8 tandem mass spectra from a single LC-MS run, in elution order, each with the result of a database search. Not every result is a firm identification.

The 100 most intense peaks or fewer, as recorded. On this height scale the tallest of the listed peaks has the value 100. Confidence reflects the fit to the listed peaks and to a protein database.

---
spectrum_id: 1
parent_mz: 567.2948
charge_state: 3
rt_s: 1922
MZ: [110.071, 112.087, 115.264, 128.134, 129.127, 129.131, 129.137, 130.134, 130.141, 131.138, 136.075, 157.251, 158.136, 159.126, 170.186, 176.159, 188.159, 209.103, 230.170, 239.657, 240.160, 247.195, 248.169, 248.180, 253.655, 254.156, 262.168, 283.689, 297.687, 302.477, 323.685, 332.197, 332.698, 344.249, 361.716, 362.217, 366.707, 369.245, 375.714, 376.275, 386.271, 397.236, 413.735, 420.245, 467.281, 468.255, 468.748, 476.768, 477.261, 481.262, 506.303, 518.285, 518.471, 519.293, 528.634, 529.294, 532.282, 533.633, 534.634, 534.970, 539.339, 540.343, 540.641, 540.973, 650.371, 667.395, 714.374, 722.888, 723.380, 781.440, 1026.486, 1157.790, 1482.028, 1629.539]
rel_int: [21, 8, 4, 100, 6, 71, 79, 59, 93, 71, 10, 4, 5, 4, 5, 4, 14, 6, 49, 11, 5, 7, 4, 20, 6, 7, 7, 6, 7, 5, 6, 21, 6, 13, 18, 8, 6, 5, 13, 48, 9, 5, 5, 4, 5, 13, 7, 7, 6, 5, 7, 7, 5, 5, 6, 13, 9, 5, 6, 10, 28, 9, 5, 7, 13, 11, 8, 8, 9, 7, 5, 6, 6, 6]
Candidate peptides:
1) [TMT6plex]-RHAS[Phospho]SANQYK[TMT6plex] (high, 95%)
Theoretical neutral mass: 1698.8609 Da
Precursor mass error: +1.0 ppm
Source protein: Actin filament-associated protein 1-like 1 (AFAP1L1, Q8TED9)
Measured neutral mass: 1698.863 Da
Stretches of unproven order: S4-A6
Fragment matches: 110.071 = H immonium, 112.087 = R-NH3 immonium, 128.134 = reporter, 129.127 = reporter, 129.131 = reporter, 129.137 = reporter, 130.134 = reporter, 130.141 = reporter, 131.138 = reporter, 136.075 = Y immonium, 230.170 = intact tag, 253.655 = b2-NH3++, 262.168 = b2++, 297.687 = b3++, 332.197 = b4-H3PO4++, 332.698 = b4-H3PO4++ 13C, 375.714 = b5-H3PO4++, 376.275 = y1, 386.271 = b1, 468.255 = b7-H3PO4++, 506.303 = b2-NH3, 532.282 = b8-H3PO4++, 534.634 = parent-H3PO4+++, 534.970 = parent-H3PO4+++ 13C, 539.339 = y2, 540.343 = y2 13C, 650.371 = y3-NH3, 667.395 = y3, 781.440 = y4

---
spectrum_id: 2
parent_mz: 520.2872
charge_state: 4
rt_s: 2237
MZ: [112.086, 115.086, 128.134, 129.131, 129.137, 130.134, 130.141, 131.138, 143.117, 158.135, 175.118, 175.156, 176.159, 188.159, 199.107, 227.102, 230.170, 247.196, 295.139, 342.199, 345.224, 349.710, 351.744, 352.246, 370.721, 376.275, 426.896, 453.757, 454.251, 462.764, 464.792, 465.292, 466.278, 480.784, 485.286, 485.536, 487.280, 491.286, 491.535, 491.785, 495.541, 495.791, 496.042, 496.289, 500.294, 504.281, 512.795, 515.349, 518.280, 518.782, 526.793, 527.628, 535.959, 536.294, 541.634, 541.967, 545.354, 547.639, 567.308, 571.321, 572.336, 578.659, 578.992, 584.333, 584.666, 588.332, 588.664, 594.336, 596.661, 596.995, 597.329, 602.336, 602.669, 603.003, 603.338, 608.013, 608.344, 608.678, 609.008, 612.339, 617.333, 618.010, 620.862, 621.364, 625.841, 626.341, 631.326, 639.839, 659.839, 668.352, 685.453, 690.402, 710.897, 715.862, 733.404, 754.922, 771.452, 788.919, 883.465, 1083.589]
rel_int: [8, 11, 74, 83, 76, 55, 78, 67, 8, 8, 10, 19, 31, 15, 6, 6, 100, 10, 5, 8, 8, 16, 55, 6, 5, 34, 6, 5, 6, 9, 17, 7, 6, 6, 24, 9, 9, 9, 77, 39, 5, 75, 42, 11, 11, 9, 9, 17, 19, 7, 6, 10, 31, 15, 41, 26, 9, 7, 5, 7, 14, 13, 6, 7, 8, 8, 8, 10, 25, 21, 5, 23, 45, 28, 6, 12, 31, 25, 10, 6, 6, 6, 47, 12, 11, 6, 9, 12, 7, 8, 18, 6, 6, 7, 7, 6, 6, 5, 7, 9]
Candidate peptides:
1) [TMT6plex]-S[Phospho]RERPSQPEGLRK[TMT6plex] (very high, 98%)
Theoretical neutral mass: 2077.1199 Da
Precursor mass error: -0.1 ppm
Source protein: Eukaryotic translation initiation factor 4 gamma 1 (EIF4G1, Q04637)
Measured neutral mass: 2077.120 Da
Stretches of unproven order: S1-E3, S6-Q7, P8-E9, G10-R12
Fragment matches: 112.086 = R-NH3 immonium, 128.134 = reporter, 129.131 = reporter, 129.137 = reporter, 130.134 = reporter, 130.141 = reporter, 131.138 = reporter, 230.170 = intact tag, 351.744 = y4++, 352.246 = y4++ 13C, 370.721 = b4-H3PO4++, 376.275 = y1, 462.764 = b6-H3PO4++, 464.792 = y6++, 465.292 = y6++ 13C, 466.278 = y10+++, 495.791 = parent-H3PO4++++, 496.042 = parent-H3PO4++++ 13C, 496.289 = parent-H3PO4++++ 13C2, 515.349 = y2-NH3, 526.793 = b7-H3PO4++, 572.336 = y8++, 584.333 = b3-H3PO4, 620.862 = y9++, 621.364 = y9++ 13C, 639.839 = b9-H3PO4++, 668.352 = b10-H3PO4++, 685.453 = y4-NH3, 690.402 = y10-NH3++, 754.922 = y11-NH3++

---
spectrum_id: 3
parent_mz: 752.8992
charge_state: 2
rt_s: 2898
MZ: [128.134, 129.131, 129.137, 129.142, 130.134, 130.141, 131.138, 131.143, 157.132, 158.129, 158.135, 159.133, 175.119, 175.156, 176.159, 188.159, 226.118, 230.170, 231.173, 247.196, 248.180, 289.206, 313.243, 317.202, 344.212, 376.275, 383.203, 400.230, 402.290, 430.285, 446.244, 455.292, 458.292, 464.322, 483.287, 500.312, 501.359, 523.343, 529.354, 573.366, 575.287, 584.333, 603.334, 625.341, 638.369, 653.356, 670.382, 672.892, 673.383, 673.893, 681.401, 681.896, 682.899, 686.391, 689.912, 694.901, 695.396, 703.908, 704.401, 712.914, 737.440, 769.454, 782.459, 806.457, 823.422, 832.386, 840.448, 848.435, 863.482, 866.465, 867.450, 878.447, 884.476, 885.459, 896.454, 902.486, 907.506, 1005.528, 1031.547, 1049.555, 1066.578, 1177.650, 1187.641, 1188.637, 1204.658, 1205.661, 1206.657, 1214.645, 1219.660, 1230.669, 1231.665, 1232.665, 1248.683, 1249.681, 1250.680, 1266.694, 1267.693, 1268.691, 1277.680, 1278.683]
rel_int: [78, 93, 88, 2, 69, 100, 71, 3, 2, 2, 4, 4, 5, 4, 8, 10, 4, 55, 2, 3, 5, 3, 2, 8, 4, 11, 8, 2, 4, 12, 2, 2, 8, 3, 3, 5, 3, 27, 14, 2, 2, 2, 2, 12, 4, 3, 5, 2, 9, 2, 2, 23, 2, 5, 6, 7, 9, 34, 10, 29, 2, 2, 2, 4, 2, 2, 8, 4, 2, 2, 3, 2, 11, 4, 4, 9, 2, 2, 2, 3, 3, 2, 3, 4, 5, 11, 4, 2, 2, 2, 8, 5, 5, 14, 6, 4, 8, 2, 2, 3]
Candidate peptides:
1) [TMT6plex]-NRTS[Phospho]VDFK[TMT6plex] (very high, 98%)
Theoretical neutral mass: 1503.7852 Da
Precursor mass error: -0.9 ppm
Source protein: Cytosolic purine 5'-nucleotidase (NT5C2, P49902)
Measured neutral mass: 1503.784 Da
Stretches of unproven order: T3-S4
Fragment matches: 128.134 = reporter, 129.131 = reporter, 129.137 = reporter, 129.142 = reporter, 130.134 = reporter, 130.141 = reporter, 131.138 = reporter, 131.143 = reporter, 230.170 = intact tag, 231.173 = intact tag 13C, 344.212 = b1, 376.275 = y1, 483.287 = b2-NH3, 500.312 = b2, 523.343 = y2, 573.366 = a3, 584.333 = b3-NH3, 638.369 = y3, 670.382 = b4-H3PO4, 703.908 = parent-H3PO4++, 737.440 = y4, 769.454 = b5-H3PO4, 806.457 = y5-H3PO4, 884.476 = b6-H3PO4, 907.506 = y6-H3PO4, 1031.547 = b7-H3PO4

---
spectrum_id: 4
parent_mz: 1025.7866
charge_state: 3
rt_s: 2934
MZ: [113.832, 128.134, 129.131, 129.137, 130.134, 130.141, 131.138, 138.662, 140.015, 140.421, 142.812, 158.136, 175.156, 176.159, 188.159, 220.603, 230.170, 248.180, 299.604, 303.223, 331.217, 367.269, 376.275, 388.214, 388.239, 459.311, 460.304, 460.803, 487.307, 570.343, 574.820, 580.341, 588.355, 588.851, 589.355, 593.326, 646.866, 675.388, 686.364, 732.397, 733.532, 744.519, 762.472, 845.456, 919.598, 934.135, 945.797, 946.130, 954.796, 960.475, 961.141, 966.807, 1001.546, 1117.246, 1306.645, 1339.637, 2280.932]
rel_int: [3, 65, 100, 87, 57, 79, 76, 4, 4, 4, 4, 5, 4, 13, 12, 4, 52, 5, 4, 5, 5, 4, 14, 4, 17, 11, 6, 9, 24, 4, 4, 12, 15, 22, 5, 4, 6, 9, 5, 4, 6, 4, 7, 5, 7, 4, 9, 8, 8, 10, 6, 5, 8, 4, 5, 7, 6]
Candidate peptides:
1) [TMT6plex]-TGVTSTS[Phospho]DS[Phospho]EEEGDDQEGEK[TMT6plex]K[TMT6plex] (low, 60%)
2) [TMT6plex]-TGVTST[Phospho]SDS[Phospho]EEEGDDQEGEK[TMT6plex]K[TMT6plex] (very low, 35%)
Source protein: PC4 and SFRS1-interacting protein (PSIP1, O75475)
Measured neutral mass: 3074.338 Da
Fragment matches (top candidate): 128.134 = reporter, 129.131 = reporter, 129.137 = reporter, 130.134 = reporter, 130.141 = reporter, 131.138 = reporter, 230.170 = intact tag, 303.223 = a1, 331.217 = b1, 367.269 = y2++, 376.275 = y1, 388.239 = b2, 459.311 = a3, 460.304 = y4++, 487.307 = b3, 570.343 = b4-H2O, 580.341 = y6-NH3++, 588.355 = b4, 588.851 = y6++, 589.355 = y6++ 13C, 675.388 = b5, 732.397 = y9++, 733.532 = y2, 845.456 = b7-H3PO4, 919.598 = y4, 960.475 = b8-H3PO4

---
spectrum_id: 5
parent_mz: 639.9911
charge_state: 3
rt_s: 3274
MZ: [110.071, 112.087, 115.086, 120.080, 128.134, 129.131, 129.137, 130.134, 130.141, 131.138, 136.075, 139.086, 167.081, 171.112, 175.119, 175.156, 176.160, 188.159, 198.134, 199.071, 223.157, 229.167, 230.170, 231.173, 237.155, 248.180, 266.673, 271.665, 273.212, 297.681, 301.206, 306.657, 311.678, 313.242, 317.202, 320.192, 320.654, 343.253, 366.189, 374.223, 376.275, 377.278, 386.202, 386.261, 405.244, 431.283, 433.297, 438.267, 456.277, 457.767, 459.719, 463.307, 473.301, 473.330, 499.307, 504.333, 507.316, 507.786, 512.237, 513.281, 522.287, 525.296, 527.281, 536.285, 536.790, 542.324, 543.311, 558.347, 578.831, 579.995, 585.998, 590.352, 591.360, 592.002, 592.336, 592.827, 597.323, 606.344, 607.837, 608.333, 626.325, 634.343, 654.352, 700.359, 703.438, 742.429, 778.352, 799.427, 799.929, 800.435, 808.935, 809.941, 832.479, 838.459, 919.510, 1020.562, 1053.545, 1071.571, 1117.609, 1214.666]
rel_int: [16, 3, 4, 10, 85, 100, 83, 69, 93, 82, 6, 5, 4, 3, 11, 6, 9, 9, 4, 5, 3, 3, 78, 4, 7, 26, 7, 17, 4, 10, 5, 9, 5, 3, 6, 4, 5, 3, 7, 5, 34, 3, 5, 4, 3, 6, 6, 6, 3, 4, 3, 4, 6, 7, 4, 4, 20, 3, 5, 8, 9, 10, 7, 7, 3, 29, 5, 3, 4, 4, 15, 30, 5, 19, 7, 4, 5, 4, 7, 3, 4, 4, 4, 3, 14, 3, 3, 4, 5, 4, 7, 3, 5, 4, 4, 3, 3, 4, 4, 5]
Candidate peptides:
1) [TMT6plex]-SRS[Phospho]PPTSELM[Oxidation]MK[TMT6plex] (very high, 98%)
Theoretical neutral mass: 1916.9507 Da
Precursor mass error: +0.4 ppm
Source protein: Centrosomal P4.1-associated protein (CPAP, Q9HC77)
Measured neutral mass: 1916.951 Da
Stretches of unproven order: P4-L9
Fragment matches: 112.087 = R-NH3 immonium, 128.134 = reporter, 129.131 = reporter, 129.137 = reporter, 130.134 = reporter, 130.141 = reporter, 131.138 = reporter, 230.170 = intact tag, 231.173 = intact tag 13C, 237.155 = b2++, 271.665 = b3-H3PO4++, 317.202 = b1, 320.192 = b4-H3PO4++, 320.654 = b3++, 376.275 = y1, 377.278 = y1 13C, 456.277 = b2-NH3, 459.719 = b6-NH3++, 473.301 = b2, 507.316 = y2, 512.237 = int. PPTSE, 527.281 = b8-H3PO4++, 542.324 = b3-H3PO4, 590.352 = y3-CH4SO, 591.360 = y3-CH4SO 13C, 654.352 = y3, 703.438 = y4-CH4SO, 832.479 = y5-CH4SO, 919.510 = y6-CH4SO, 1020.562 = y7-CH4SO, 1053.545 = b8-H3PO4, 1117.609 = y8-CH4SO, 1214.666 = y9-CH4SO

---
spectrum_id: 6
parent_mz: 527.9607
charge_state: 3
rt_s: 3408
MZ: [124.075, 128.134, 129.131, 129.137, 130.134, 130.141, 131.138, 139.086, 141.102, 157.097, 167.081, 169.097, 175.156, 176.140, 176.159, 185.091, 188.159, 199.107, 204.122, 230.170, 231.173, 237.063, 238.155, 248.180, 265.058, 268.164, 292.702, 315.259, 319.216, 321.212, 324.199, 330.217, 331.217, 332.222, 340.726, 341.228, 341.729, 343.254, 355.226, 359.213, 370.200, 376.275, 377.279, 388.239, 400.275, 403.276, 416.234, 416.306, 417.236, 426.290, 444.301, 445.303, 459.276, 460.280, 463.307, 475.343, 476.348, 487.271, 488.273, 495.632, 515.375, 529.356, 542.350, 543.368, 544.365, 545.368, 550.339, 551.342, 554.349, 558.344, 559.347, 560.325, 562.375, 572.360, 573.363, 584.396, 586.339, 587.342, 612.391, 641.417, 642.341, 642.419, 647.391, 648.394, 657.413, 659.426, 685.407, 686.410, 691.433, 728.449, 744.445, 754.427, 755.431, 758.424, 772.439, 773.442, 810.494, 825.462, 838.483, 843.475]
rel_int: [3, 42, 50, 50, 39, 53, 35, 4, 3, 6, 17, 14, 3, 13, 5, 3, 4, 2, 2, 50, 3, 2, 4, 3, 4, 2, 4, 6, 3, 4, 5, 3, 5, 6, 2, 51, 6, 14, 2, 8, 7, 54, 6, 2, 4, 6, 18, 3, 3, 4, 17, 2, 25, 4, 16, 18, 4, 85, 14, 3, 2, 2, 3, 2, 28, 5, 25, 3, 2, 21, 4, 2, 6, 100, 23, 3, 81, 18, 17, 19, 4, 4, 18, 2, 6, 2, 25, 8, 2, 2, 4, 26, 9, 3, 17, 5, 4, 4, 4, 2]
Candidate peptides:
1) [TMT6plex]-EGAVVSAPS[Phospho]VK[TMT6plex] (very high, 99%)
Theoretical neutral mass: 1580.8581 Da
Precursor mass error: +1.4 ppm
Source protein: Protein scribble homolog (SCRIB, Q14160)
Measured neutral mass: 1580.860 Da
Stretches of unproven order: none
Fragment matches: 128.134 = reporter, 129.131 = reporter, 129.137 = reporter, 130.134 = reporter, 130.141 = reporter, 131.138 = reporter, 141.102 = int. AP-CO, 169.097 = int. AP, 230.170 = intact tag, 231.173 = intact tag 13C, 237.063 = int. PS[Phospho]-CO, 265.058 = int. PS[Phospho], 321.212 = y4-H3PO4++, 331.217 = a1, 359.213 = b1, 370.200 = y4++, 376.275 = y1, 377.279 = y1 13C, 388.239 = a2, 416.234 = b2, 417.236 = b2 13C, 459.276 = a3, 460.280 = a3 13C, 475.343 = y2, 476.348 = y2 13C, 487.271 = b3, 488.273 = b3 13C, 544.365 = y3-H3PO4, 545.368 = y3-H3PO4 13C, 558.344 = a4, 559.347 = a4 13C, 586.339 = b4, 587.342 = b4 13C, 641.417 = y4-H3PO4, 642.341 = y3, 642.419 = y4-H3PO4 13C, 657.413 = a5, 685.407 = b5, 686.410 = b5 13C, 744.445 = a6, 754.427 = b6-H2O, 755.431 = b6-H2O 13C, 772.439 = b6, 773.442 = b6 13C, 825.462 = b7-H2O, 843.475 = b7

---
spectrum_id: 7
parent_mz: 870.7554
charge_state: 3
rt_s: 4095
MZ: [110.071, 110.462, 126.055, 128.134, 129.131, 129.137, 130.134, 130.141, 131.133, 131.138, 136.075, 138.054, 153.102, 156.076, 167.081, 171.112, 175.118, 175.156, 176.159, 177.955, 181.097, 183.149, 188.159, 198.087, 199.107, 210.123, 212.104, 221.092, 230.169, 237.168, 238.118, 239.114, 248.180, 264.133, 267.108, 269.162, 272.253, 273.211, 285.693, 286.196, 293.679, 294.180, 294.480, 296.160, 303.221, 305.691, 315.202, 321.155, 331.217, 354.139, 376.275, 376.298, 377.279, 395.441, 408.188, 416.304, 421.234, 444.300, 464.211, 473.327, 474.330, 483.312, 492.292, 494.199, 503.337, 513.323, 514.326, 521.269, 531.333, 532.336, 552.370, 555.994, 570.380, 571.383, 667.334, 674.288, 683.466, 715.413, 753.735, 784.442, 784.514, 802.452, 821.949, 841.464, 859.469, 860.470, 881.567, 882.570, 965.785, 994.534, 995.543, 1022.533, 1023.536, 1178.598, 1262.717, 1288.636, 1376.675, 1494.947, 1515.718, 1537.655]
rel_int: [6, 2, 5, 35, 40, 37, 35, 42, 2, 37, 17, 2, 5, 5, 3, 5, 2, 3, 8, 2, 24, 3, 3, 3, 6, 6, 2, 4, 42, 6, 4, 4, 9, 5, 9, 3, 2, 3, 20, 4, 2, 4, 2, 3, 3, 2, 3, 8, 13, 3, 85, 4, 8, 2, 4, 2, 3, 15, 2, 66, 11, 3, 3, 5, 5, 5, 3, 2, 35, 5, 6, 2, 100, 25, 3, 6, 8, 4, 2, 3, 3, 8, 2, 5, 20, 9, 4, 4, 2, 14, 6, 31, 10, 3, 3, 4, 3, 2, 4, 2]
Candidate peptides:
1) [TMT6plex]-TLSPSSGYSSQS[Phospho]GT[Phospho]PTLPPK[TMT6plex] (very low, 30%)
2) [TMT6plex]-TLSPSSGYSS[Phospho]QSGT[Phospho]PTLPPK[TMT6plex] (very low, 25%)
3) [TMT6plex]-TLSPSSGYS[Phospho]SQSGT[Phospho]PTLPPK[TMT6plex] (very low, 20%)
4) [TMT6plex]-TLSPSSGYSS[Phospho]QS[Phospho]GTPTLPPK[TMT6plex] (very low, 10%)
Source protein: NHS-like protein 3 (NHSL3, Q9P206)
Measured neutral mass: 2609.244 Da
Fragment matches (top candidate): 128.134 = reporter, 129.131 = reporter, 129.137 = reporter, 130.134 = reporter, 130.141 = reporter, 131.133 = reporter, 131.138 = reporter, 136.075 = Y immonium, 171.112 = int. PT-CO, 181.097 = int. PT-H2O, 199.107 = int. PT, 221.092 = int. GY, 230.169 = intact tag, 237.168 = y2++, 285.693 = y3++, 286.196 = y3++ 13C, 303.221 = a1, 331.217 = b1, 376.275 = y1, 377.279 = y1 13C, 416.304 = a2, 444.300 = b2, 473.327 = y2, 474.330 = y2 13C, 503.337 = a3, 513.323 = b3-H2O, 514.326 = b3-H2O 13C, 531.333 = b3, 532.336 = b3 13C, 552.370 = y3-H2O, 570.380 = y3, 571.383 = y3 13C, 683.466 = y4, 715.413 = b5, 784.442 = b6-H2O, 784.514 = y5, 802.452 = b6, 841.464 = b7-H2O, 859.469 = b7, 860.470 = b7 13C, 881.567 = y6, 882.570 = y6 13C, 994.534 = a8, 995.543 = a8 13C, 1022.533 = b8, 1023.536 = b8 13C

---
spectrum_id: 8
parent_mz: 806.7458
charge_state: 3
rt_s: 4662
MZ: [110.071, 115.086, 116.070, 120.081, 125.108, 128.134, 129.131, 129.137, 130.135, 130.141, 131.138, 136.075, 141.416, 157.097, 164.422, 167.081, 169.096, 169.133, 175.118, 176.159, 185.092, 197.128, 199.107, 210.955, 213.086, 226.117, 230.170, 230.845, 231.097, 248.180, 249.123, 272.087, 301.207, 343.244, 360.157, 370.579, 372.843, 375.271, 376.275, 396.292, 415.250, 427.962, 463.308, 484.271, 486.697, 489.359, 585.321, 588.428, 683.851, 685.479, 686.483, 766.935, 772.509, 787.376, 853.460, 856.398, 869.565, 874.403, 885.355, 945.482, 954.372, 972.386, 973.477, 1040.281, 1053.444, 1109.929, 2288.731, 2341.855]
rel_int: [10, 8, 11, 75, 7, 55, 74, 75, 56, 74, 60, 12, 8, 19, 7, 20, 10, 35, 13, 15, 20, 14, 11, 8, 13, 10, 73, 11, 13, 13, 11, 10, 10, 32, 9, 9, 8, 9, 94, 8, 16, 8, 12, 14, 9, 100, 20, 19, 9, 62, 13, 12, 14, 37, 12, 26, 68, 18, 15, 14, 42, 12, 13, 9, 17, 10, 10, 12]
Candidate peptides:
1) [TMT6plex]-ANS[Phospho]TSDSVFTETPSPVLK[TMT6plex] (moderate, 75%)
2) [TMT6plex]-ANST[Phospho]SDSVFTETPSPVLK[TMT6plex] (very low, 15%)
3) [TMT6plex]-ANSTS[Phospho]DSVFTETPSPVLK[TMT6plex] (very low, 5%)
Source protein: Cdc42 effector protein 3 (CDC42EP3, Q9UKI2)
Measured neutral mass: 2417.216 Da
Fragment matches (top candidate): 120.081 = F immonium, 128.134 = reporter, 129.131 = reporter, 129.137 = reporter, 130.135 = reporter, 130.141 = reporter, 131.138 = reporter, 157.097 = int. PS-CO, 167.081 = int. PS-H2O, 169.133 = int. PV-CO, 185.092 = int. PS, 197.128 = int. PV, 199.107 = int. TP, 213.086 = int. TE-H2O, 230.170 = intact tag, 231.097 = int. TE, 249.123 = int. FT, 301.207 = b1, 343.244 = y4++, 376.275 = y1, 415.250 = b2, 484.271 = b3-H3PO4, 489.359 = y2, 585.321 = b4-H3PO4, 588.428 = y3, 685.479 = y4, 686.483 = y4 13C, 772.509 = y5, 787.376 = b6-H3PO4, 869.565 = y6, 874.403 = b7-H3PO4, 885.355 = b6, 954.372 = b7-H2O, 972.386 = b7, 973.477 = b8-H3PO4, 1053.444 = b8-H2O

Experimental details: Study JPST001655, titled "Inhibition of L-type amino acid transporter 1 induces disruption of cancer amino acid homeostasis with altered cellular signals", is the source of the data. The analysed material came from Homo sapiens. Sample conditions: material: biliary tract cancer cells; strain: KKU-100; time: 30 min; extract: Fe(III)-IMAC phosphopeptide enrichment. The protein sample was treated with trypsin for digestion. The instrument used was Q Exactive.